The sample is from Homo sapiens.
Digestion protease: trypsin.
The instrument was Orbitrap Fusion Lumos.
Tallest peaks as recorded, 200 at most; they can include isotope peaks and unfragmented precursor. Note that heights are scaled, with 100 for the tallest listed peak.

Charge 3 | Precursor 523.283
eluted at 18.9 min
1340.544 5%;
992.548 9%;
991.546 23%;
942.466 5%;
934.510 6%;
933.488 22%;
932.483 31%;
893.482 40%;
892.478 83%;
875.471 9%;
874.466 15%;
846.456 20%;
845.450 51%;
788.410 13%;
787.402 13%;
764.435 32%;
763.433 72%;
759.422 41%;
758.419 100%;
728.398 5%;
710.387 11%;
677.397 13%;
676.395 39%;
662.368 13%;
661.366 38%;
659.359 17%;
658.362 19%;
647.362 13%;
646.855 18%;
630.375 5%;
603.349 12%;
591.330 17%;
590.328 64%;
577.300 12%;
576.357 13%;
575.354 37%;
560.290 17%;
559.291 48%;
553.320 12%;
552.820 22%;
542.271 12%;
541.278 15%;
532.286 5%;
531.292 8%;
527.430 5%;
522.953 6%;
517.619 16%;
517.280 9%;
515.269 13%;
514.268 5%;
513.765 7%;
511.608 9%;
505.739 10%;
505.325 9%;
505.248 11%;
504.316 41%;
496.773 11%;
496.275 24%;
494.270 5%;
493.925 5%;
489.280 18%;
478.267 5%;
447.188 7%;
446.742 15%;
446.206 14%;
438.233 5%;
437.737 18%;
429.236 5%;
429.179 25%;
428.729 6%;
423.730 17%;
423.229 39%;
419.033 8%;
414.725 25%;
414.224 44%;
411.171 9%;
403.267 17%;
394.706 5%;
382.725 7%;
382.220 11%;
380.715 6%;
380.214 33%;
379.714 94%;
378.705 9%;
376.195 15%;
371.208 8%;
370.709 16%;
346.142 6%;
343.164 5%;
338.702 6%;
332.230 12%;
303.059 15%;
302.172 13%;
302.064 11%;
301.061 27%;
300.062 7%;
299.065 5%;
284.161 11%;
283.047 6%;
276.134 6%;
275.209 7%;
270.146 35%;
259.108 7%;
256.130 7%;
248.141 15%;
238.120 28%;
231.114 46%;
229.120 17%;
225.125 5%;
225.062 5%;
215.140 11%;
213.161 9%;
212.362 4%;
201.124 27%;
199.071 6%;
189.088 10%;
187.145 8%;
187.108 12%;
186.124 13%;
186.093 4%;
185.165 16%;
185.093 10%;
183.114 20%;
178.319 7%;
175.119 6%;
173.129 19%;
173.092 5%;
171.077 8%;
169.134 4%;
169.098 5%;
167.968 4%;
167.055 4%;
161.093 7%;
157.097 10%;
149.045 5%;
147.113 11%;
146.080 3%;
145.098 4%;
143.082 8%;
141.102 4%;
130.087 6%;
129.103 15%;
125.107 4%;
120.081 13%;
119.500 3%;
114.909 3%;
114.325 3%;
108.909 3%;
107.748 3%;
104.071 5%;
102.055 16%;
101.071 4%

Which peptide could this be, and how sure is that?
{"QFSTLVESTATAGKK": "secure"}

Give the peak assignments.
* 101.071 = a1
* 102.055 = immonium E
* 120.081 = immonium F
* 129.103 = y1-H2O
* 130.087 = y1-NH3
* 147.113 = y1
* 248.141 = a2
* 259.108 = b2-NH3
* 275.209 = y2
* 276.134 = b2
* 284.161 = internal STL-H2O
* 302.172 = internal STL
* 332.230 = y3
* 338.702 = y7++
* 346.142 = b3-NH3
* 382.220 = y8++
* 382.725 = y8++ isotope
* 403.267 = y4
* 429.236 = internal LVES
* 437.737 = y9-H2O++
* 438.233 = y9-NH3++
* 446.206 = b4-H2O
* 446.742 = y9++
* 447.188 = b4-NH3
* 496.275 = y10++
* 496.773 = y10++ isotope
* 504.316 = y5
* 517.280 = prec-H2O+++
* 517.619 = prec-H2O+++ isotope
* 552.820 = y11++
* 553.320 = y11++ isotope
* 559.291 = b5-H2O
* 560.290 = b5-H2O isotope
* 575.354 = y6
* 576.357 = y6 isotope
* 577.300 = b5
* 603.349 = y12++
* 646.855 = y13++
* 647.362 = y13++ isotope
* 658.362 = b6-H2O
* 676.395 = y7
* 677.397 = y7 isotope
* 763.433 = y8
* 764.435 = y8 isotope
* 787.402 = b7-H2O
* 788.410 = b7-H2O isotope
* 874.466 = y9-H2O
* 875.471 = y9-H2O isotope
* 892.478 = y9
* 893.482 = y9 isotope
* 991.546 = y10
* 992.548 = y10 isotope
Further peaks fit a co-eluting peptide: LSSPATLNSR, charge 2, m/z 523.29; its peaks: y1 175.119, b2 201.124, y3 376.195, y4 489.280, y5 590.328, y6 661.366, y7 758.419, y8 845.450, y9 932.483